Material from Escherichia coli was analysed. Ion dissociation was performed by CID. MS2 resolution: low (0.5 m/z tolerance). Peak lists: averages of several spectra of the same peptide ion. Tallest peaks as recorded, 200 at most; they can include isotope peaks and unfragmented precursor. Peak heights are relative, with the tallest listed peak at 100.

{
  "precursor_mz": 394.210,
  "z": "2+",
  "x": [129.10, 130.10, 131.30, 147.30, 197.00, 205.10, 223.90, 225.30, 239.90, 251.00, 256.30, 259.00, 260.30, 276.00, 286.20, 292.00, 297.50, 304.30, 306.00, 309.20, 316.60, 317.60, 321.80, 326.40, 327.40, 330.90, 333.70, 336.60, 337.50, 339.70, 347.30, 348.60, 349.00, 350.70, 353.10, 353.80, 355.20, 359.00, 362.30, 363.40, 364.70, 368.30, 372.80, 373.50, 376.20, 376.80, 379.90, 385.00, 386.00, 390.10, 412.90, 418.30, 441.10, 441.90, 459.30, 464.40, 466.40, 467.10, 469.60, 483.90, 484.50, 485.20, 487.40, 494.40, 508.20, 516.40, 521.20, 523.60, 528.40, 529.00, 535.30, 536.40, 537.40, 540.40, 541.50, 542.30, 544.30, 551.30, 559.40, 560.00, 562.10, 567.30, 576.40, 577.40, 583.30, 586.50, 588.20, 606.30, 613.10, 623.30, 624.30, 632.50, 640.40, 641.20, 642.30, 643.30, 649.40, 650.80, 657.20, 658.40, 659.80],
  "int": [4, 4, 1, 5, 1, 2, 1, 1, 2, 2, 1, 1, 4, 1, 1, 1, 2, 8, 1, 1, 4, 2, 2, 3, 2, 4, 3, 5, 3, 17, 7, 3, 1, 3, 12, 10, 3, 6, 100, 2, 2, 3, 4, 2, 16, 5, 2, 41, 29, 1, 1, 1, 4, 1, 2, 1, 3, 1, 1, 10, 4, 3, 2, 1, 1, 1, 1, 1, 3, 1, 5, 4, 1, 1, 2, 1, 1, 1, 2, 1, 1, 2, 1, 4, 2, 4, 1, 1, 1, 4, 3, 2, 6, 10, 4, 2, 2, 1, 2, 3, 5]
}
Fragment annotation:
y1 +K 147.30
y2 +L 260.30
y3 +S 347.30
y6 +GVH 640.40
b2 +M(ox)G 205.10
b3 +V 304.30
b5 +HS 528.40
b6 +L 641.20
y4-18 466.40
precursor-18(2+) 385.00
b6 13C 642.30
ID: M(ox)GVHSLK (prob. 99%)
PTMs: oxidation on M1
Chemical formula: C33H58N10O10S
Source protein: tRNA hydroxylation protein P (trhP, P76403)
Protein positions: 281-287
Organism: Escherichia coli